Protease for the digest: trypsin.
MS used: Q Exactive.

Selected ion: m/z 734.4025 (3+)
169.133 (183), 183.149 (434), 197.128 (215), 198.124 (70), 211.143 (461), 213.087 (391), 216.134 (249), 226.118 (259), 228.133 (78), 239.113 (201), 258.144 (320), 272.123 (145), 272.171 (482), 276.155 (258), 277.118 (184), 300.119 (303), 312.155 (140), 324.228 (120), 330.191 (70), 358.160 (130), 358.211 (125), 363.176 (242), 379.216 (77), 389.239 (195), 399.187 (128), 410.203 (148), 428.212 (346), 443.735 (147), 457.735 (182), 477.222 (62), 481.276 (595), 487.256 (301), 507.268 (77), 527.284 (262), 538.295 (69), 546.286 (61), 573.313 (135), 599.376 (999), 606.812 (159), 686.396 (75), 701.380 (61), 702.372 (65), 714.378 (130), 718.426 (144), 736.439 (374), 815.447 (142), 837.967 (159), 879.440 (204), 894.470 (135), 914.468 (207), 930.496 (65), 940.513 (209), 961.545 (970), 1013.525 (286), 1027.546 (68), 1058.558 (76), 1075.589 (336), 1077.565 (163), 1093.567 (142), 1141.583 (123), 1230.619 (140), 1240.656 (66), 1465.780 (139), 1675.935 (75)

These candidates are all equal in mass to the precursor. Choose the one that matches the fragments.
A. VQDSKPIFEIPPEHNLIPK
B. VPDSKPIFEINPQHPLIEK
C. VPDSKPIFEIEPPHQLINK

Pick B, VPDSKPIFEINPQHPLIEK.

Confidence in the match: 0.99
Annotated peaks: a2 (169.133), internal-PI-CO (183.149), b2 (197.128), internal-PQ-CO (198.124), internal-PI (211.143), internal-PD (213.087), internal-SK (216.134), internal-PQ (226.118), internal-IN (228.133), y2-H2O (258.144), y2 (276.155), internal-FE (277.118), internal-PDS (300.119), b3 (312.155), internal-PLI (324.228), internal-PIF (358.211), internal-PQH (363.176), y3 (389.239), b4 (399.187), internal-PDSK (428.212), internal-NPQH (477.222), y8(2+) (481.276), internal-PIFE (487.256), b9(2+) (507.268), b5 (527.284), y9(2+) (538.295), internal-PQHPL (573.313), y5 (599.376), internal-PQHPLI (686.396), y18(3+) (701.380), internal-PIFEIN (714.378), y6-H2O (718.426), y6 (736.439), y14(2+) (837.967), y8 (961.545), b9 (1013.525), y9-NH3 (1058.558), y9 (1075.589), b11 (1240.656), b13 (1465.780)